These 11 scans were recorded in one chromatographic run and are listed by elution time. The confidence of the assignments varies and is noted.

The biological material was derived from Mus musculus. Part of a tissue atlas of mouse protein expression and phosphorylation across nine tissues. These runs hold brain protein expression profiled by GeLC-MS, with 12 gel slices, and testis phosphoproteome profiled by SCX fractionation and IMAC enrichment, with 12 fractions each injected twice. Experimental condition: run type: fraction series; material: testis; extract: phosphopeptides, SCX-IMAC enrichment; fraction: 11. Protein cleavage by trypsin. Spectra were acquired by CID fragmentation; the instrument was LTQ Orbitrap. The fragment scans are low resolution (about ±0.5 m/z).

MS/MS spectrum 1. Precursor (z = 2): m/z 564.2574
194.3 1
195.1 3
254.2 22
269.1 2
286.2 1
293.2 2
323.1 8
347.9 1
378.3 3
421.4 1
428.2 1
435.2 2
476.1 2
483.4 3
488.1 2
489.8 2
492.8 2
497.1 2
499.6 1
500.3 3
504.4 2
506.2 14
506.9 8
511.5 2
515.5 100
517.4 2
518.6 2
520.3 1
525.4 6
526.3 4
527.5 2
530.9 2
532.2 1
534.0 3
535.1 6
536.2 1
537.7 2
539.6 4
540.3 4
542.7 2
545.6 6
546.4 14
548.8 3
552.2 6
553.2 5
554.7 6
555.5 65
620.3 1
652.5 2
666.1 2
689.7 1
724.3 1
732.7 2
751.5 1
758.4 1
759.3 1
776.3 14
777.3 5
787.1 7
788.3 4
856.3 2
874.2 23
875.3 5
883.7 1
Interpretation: not identified

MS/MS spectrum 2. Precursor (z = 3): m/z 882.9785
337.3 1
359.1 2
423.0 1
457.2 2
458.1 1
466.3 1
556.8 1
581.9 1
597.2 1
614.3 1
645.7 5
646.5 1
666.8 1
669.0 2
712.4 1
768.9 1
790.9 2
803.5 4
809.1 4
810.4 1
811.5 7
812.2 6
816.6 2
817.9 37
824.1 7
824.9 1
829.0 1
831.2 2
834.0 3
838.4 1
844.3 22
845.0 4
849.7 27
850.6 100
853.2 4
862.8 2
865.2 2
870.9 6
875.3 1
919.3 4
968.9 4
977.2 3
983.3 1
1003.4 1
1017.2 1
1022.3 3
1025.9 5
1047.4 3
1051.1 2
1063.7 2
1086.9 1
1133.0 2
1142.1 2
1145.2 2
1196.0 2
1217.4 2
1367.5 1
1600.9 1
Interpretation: GRS(+79.97)TDDYS(+79.97)EADEDDEEEGKPSR
Match confidence: more likely than not
Lower-ranked matches: GRST(+79.97)DDYS(+79.97)EADEDDEEEGKPSR [less likely]
Same sequence; the site is what is uncertain.
Ions assigned under the best match:
850.6 p-H3PO4+++
849.7 b14-H2O++
812.2 y20+++
1025.9 y17++
645.7 y11++
919.3 y16-H3PO4++
803.5 y14++
977.2 y17-H3PO4++
1145.2 b19++

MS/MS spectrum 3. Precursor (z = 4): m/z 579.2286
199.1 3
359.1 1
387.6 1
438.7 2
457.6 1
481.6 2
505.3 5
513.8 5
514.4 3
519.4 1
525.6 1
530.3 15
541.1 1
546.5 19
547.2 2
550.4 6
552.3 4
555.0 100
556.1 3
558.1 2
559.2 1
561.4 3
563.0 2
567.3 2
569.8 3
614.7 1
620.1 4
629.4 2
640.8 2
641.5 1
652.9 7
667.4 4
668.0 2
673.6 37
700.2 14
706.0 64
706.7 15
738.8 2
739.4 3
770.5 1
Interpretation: VVC(+57.02)DADDS(+79.97)DS(+79.97)DVVSDKSGKR
Match confidence: about even
Lower-ranked matches: VVC(+57.02)DADDS(+79.97)DSDVVS(+79.97)DKSGKR [less likely]; VVC(+57.02)DADDS(+79.97)DSDVVSDKS(+79.97)GKR [less likely]; VVC(+57.02)DADDSDS(+79.97)DVVS(+79.97)DKSGKR [less likely]
Same sequence; the site is what is uncertain.
Ions assigned under the best match:
555.0 p-H3PO4++++
706.0 y18+++
673.6 y18-H3PO4+++
199.1 b2
629.4 y11++

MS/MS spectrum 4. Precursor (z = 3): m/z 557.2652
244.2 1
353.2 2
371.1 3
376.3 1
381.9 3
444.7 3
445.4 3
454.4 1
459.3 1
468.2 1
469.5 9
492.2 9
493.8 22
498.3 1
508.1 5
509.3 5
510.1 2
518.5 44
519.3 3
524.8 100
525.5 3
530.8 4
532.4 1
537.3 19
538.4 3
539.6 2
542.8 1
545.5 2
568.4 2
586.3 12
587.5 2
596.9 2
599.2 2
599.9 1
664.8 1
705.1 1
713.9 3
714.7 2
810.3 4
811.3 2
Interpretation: SRPLT(+79.97)PKGS(+79.97)PLSNR
Match confidence: almost certain
Ions assigned:
524.8 p-H3PO4+++
518.5 y9++
493.8 b9-H3PO4++
537.3 b5-H3PO4
586.3 y5
469.5 y9-H3PO4++ or y8++
509.3 y9-H2O++
810.3 y7
713.9 y12++
381.9 b7-H3PO4++
538.4 b5-H3PO4 isotope
599.2 b11-H3PO4++
811.3 y7 isotope

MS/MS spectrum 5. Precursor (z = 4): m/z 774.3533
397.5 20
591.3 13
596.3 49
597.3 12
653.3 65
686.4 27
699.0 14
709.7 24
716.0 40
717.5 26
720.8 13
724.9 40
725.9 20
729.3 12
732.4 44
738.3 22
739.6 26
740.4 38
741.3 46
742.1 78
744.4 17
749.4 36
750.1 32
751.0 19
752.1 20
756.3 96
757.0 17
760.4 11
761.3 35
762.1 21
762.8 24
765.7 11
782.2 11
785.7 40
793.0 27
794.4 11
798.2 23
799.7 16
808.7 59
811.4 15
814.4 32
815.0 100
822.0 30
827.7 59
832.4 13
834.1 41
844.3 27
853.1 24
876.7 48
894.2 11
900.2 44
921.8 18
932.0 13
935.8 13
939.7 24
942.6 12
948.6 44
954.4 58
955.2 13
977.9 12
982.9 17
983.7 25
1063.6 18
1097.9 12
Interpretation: S(+79.97)PVGKSPPATGSAYGSSQKEESAASGGAAYSK
Match confidence: about even
Lower-ranked matches: SPVGKS(+79.97)PPATGSAYGSSQKEESAASGGAAYSK [less likely]; SPVGKSPPATGS(+79.97)AYGSSQKEESAASGGAAYSK [less likely]
Same sequence; the site is what is uncertain.
Ions assigned under the best match:
815.0 b25+++
653.3 y7
596.3 y6
876.7 b28+++
732.4 b8-H3PO4 or y23+++
900.2 b29+++
834.1 b26+++
785.7 y16++ or b24+++
740.4 y8
750.1 p-H3PO4++++
762.8 b16++
939.7 y19++
1063.6 b21++
811.4 y9
1097.9 y23++ or b22-H2O++
597.3 y6 isotope
794.4 y9-NH3

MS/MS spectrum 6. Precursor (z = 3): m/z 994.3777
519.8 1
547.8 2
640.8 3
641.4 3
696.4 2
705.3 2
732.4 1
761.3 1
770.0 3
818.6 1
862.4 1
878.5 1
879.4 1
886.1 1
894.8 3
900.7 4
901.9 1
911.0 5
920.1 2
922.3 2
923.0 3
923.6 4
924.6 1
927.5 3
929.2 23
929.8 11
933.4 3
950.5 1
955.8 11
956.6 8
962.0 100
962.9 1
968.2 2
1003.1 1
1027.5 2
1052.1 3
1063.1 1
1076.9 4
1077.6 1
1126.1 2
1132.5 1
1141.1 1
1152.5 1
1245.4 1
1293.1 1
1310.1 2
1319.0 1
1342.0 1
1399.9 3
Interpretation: IAC(+57.02)EEEFS(+79.97)DS(+79.97)DEEGEGGRKNSSNFK
Match confidence: highly likely
Ions assigned:
962.0 p-H3PO4+++
911.0 y16++
640.8 y12++
1052.1 y18++
770.0 y14++
547.8 y10++
696.4 y6
1310.1 y22-H2O++

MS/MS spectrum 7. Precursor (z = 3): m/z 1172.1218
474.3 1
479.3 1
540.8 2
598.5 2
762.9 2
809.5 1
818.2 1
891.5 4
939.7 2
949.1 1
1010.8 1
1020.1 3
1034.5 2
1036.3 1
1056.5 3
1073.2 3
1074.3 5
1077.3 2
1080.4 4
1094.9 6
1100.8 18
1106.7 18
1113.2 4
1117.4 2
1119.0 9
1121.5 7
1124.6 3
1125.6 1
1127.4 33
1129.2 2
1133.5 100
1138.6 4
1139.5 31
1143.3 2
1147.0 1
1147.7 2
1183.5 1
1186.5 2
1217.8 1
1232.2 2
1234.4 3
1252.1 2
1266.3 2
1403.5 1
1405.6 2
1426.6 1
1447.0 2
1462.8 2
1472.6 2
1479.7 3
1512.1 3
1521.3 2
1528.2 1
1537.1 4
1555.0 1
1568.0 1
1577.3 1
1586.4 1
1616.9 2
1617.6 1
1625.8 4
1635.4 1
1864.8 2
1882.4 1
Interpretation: EGEAAGGDHETES(+79.97)TS(+79.97)DKETDIDDRYGDLDAR
Match confidence: less likely
Lower-ranked matches: EGEAAGGDHETEST(+79.97)S(+79.97)DKETDIDDRYGDLDAR [less likely]; EGEAAGGDHETES(+79.97)T(+79.97)SDKETDIDDRYGDLDAR [less likely]
Same sequence; the site is what is uncertain.
Ions assigned under the best match:
1139.5 p-H3PO4+++
1094.9 b20-H2O++
891.5 y15++
1080.4 y9
1512.1 b27-H2O++
762.9 y13++
1521.3 b27++
1129.2 y30+++

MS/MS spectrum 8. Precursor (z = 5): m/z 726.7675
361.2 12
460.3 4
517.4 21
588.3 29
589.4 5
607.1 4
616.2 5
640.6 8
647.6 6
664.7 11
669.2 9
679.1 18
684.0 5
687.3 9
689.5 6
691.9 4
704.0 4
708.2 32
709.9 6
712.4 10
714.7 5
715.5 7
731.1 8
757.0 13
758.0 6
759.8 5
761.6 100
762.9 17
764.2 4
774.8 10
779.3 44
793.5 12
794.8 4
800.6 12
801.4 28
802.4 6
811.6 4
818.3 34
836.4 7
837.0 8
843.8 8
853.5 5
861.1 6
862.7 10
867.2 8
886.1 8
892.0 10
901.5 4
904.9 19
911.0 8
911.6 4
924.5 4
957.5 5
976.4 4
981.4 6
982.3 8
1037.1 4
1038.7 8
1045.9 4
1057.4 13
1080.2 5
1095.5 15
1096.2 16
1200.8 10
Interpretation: LGVNPTSC(+57.02)HGWVLGEHGDSSVPIWSGVNVAGVTLK
Match confidence: highly likely
Ions assigned:
588.3 y6
801.4 y8
517.4 y5
1095.5 b21++
361.2 y3
892.0 b25+++
862.7 b24+++
774.8 y23+++
1200.8 b23++
669.2 b7
687.3 y7
802.4 y8 isotope
589.4 y6 isotope
957.5 y10
901.5 b17++
460.3 y4
1045.9 b20++

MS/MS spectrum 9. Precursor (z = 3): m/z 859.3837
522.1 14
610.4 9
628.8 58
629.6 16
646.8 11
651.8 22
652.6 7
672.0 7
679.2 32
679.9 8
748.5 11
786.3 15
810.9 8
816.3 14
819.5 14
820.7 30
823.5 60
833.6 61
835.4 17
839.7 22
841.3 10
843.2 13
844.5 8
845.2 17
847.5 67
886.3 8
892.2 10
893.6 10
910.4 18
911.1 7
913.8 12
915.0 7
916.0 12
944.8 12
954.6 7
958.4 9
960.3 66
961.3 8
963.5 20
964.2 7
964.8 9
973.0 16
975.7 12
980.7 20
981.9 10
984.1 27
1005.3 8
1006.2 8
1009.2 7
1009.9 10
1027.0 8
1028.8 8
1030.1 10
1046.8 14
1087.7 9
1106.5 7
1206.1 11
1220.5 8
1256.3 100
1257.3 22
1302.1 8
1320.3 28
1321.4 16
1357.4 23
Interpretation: EKGYDEGLLTLTPEDWDFC(+57.02)C(+57.02)K
Match confidence: highly likely
Ions assigned:
1256.3 y9
628.8 y9++
679.2 y10++
1357.4 y10
651.8 b12-H2O++
1257.3 y9 isotope
973.0 b17-H2O++
786.3 y12++
843.2 y13++
1030.1 y7
892.2 b8
610.4 b11++
1005.3 b9
1106.5 b10

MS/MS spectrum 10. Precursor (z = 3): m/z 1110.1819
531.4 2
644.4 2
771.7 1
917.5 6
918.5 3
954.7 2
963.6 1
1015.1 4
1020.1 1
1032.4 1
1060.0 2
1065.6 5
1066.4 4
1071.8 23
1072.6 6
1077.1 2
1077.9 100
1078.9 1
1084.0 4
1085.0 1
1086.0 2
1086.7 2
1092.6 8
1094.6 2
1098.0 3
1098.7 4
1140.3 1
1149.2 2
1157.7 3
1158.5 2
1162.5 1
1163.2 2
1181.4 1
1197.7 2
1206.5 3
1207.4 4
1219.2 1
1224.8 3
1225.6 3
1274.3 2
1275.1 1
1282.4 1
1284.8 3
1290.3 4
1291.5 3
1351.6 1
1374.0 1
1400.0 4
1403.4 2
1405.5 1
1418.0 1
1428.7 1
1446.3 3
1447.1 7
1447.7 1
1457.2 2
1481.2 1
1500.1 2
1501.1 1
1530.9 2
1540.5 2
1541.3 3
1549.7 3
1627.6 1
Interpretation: RNS(+79.97)GSSLVSSSSASSNLSHLEEDSWILWGR
Match confidence: about even
Lower-ranked matches: RNSGS(+79.97)SLVSSSSASSNLSHLEEDSWILWGR [less likely]; RNSGSS(+79.97)LVSSSSASSNLSHLEEDSWILWGR [less likely]
Same sequence; the site is what is uncertain.
Ions assigned under the best match:
1077.9 p-H3PO4+++
917.5 y7
1015.1 y17++
1206.5 b23++
1157.7 b23-H3PO4++
1446.3 y27++
918.5 y7 isotope
1224.8 y22++
531.4 y4

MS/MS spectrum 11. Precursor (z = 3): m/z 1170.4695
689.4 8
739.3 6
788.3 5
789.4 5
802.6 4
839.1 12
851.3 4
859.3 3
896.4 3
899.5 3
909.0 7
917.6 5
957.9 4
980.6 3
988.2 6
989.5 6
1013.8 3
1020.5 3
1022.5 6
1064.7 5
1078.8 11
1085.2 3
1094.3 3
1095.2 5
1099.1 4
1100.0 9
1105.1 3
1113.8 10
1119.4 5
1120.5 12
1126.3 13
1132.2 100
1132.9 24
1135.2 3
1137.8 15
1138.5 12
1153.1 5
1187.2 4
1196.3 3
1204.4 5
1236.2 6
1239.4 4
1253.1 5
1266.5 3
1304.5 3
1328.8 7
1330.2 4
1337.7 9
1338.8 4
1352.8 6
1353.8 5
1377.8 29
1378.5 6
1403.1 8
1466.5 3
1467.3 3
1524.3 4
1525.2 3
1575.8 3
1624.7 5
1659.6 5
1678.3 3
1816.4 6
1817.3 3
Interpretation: QQFHSKPADS(+79.97)DS(+79.97)DDDPLEAFMAEVEDQAAR
Match confidence: more likely than not
Lower-ranked matches: QQFHS(+79.97)KPADSDS(+79.97)DDDPLEAFMAEVEDQAAR [less likely]; QQFHS(+79.97)KPADS(+79.97)DSDDDPLEAFMAEVEDQAAR [less likely]
Same sequence; the site is what is uncertain.
Ions assigned under the best match:
1377.8 y24++
1137.8 p-H3PO4+++
839.1 y15++
1113.8 b19-H2O++ or b19-NH3++
1337.7 y12
689.4 y6
739.3 b6-NH3
1236.2 y21++
1119.4 y10
788.3 y7
1338.8 y12 isotope
1266.5 y11
1304.5 b11-NH3
899.5 y8-H2O